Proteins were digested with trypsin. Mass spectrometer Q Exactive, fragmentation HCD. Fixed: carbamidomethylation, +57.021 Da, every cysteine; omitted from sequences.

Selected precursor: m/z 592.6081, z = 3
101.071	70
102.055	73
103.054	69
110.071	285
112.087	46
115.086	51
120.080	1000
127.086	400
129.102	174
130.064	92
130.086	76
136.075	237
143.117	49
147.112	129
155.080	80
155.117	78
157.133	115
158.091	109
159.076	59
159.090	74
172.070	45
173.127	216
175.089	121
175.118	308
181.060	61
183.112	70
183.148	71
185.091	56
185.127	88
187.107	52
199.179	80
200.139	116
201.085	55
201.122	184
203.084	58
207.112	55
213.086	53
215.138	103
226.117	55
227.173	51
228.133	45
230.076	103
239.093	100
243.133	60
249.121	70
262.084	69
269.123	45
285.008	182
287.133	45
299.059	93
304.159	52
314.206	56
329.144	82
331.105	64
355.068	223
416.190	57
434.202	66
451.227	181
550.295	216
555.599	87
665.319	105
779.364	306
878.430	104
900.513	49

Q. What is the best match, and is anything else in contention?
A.
#1 AMSIM[+15.9949]NSFVNDVFER (very likely, 95%)
#2 AM[+15.9949]SIMNSFVNDVFER (long shot, 5%)
Positional isomers that this scan does not fully resolve.

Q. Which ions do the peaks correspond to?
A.
* 120.080 = imm(F)
* 175.118 = y1
* 779.364 = y6
* 550.295 = y4
* 451.227 = y3
* 175.089 = a2
* 158.091 = y1-17
* 665.319 = y5
* 878.430 = y7
* 329.144 = internal VND
* 102.055 = imm(E)
* 434.202 = y3-17
* 203.084 = b2
* 226.117 = y3^2+
* 304.159 = y2
* 112.087 = imm(R-17)
* 287.133 = y2-17